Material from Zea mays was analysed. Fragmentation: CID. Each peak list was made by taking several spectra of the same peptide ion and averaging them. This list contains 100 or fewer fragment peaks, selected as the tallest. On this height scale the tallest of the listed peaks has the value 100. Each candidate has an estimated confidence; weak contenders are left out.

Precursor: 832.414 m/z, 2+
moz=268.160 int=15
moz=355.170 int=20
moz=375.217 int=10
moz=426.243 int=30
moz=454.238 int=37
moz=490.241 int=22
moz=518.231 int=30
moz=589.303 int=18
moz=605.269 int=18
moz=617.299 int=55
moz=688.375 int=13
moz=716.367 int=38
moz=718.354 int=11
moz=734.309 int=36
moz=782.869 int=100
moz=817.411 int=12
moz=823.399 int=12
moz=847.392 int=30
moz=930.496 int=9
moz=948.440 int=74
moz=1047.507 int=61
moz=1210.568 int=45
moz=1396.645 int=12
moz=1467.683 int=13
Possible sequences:
1. VPAWYVTLEDDLDK (0.99)
Calculated mass: 1662.8141 Da | Explained intensity: 100% | Bonds covered: 11 of 13
Ion assignments: 782.869 = y13++, 948.440 = y8, 1047.507 = y9, 617.299 = b5, 1210.568 = y10, 716.367 = b6, 454.238 = b4, 734.309 = y6, 518.231 = internal PAWY, 847.392 = y7, 426.243 = a4, 490.241 = y4, 355.170 = internal PAW, 605.269 = y5, 589.303 = a5, 268.160 = b3, 688.375 = a6, 1467.683 = y12, 823.399 = precursor-H2O++, 1396.645 = y11, 817.411 = b7, 718.354 = internal PAWYVT, 375.217 = y3, 930.496 = b8